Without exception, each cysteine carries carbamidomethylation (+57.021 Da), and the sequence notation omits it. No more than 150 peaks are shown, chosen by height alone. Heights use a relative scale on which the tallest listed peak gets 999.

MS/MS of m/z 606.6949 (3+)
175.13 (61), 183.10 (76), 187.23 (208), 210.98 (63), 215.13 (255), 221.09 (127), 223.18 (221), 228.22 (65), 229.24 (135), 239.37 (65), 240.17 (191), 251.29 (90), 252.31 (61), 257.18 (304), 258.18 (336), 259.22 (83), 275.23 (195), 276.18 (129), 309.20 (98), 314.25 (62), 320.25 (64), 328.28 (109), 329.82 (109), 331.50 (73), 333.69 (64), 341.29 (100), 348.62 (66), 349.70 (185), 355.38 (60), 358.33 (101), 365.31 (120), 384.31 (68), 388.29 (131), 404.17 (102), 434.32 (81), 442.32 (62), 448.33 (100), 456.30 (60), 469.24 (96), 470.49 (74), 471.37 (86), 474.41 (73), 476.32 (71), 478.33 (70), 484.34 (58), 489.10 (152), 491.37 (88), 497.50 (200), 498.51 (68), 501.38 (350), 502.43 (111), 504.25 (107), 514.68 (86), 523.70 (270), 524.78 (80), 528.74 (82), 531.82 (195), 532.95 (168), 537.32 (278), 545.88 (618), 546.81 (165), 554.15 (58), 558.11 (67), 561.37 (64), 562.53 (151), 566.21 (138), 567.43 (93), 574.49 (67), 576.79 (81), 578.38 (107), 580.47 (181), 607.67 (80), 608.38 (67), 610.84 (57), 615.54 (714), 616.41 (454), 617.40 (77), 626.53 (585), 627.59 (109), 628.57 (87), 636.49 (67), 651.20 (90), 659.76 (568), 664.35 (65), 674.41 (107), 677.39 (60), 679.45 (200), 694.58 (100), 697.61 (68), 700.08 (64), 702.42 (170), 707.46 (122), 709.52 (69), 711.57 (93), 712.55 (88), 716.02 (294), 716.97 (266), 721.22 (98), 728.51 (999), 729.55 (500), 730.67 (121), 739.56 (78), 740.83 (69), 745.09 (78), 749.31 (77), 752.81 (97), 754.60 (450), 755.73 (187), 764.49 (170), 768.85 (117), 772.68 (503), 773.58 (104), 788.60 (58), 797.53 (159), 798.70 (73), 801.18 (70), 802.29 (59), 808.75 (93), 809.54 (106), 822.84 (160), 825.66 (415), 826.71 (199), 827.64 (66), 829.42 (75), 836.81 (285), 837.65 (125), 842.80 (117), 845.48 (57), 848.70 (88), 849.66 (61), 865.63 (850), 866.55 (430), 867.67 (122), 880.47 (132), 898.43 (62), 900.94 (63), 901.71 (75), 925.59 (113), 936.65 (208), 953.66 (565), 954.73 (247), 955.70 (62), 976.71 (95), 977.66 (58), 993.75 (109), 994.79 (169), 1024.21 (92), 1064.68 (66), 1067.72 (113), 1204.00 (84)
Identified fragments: y2-H2O or a2 = 257.18, y2 = 275.23, b3 = 384.31, y3 = 388.29, b4 or y8^2 = 497.50, y4 = 501.38, y4 isotope = 502.43, b9^2 = 545.88, y5 = 615.54, b5 = 626.53, b5 isotope = 627.59, b11^2 = 659.76, y6-NH3 = 711.57, b12^2 = 716.02, y6 = 728.51, y6 isotope = 729.55, b6 = 754.60, b6 isotope = 755.73, b13^2 = 772.68, b7 = 825.66, b7 isotope = 826.71, b14^2 = 836.81, y7 = 865.63, y7 isotope = 866.55, b8 = 953.66, b8 isotope = 954.73, y8 = 993.75, y9 = 1064.68
Likeliest peptide: RKVIEQAQHINLLQK - 99%
Precursor mass error: -0.4 ppm; Explained intensity: 43%; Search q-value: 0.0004; Observed mass: 1817.063 Da; Residues the ladder does not order: R1-V3, I4-E5

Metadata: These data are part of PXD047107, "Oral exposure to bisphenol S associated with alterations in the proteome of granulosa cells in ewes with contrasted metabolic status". Organism(s): Ovis aries. Sample details: strain: Ile-de-France; material: granulosa cells from preovulatory follicles; fraction: gel band 3. The protease here was trypsin. The instrument was LTQ Orbitrap Velos. Fragment m/z values are accurate only to about 0.5.